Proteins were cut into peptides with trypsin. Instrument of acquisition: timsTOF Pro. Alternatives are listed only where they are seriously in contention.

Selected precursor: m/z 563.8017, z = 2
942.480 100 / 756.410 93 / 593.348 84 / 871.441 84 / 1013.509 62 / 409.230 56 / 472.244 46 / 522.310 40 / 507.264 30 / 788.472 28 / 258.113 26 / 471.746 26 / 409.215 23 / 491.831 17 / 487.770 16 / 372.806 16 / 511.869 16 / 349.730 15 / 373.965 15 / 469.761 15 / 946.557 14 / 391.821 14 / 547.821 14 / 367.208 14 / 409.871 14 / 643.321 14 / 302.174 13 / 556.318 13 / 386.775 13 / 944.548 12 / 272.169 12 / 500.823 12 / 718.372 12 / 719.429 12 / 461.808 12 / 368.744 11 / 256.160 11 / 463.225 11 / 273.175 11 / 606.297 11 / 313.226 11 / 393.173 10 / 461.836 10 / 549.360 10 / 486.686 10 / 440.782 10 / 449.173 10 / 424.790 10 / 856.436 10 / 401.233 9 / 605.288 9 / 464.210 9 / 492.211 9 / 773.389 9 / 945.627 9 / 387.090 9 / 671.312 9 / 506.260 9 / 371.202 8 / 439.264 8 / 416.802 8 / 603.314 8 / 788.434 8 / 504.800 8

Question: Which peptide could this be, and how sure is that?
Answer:
1. IAADYAIHPR | 0.99

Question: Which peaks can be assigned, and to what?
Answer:
mz,ion
256.160,b3
272.169,y2
409.230,y3
463.225,y8-NH3++
471.746,y8++
507.264,y9++
522.310,y4
593.348,y5
605.288,b6
718.372,b7
756.410,y6
871.441,y7
942.480,y8
1013.509,y9

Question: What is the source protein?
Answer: dTDP-4-dehydrorhamnose reductase (CCNA_01198, A0A0H3C6R2), residues 271 to 280.

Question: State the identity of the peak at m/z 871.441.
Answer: m/z 871.441 is identified as y7, representing the last 7 residues (DYAIHPR), charge 1+.

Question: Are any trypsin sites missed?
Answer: No missed sites.

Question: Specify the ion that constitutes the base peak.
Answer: The peak at m/z 942.480 is y8: the last 8 residues (ADYAIHPR), charge 1+.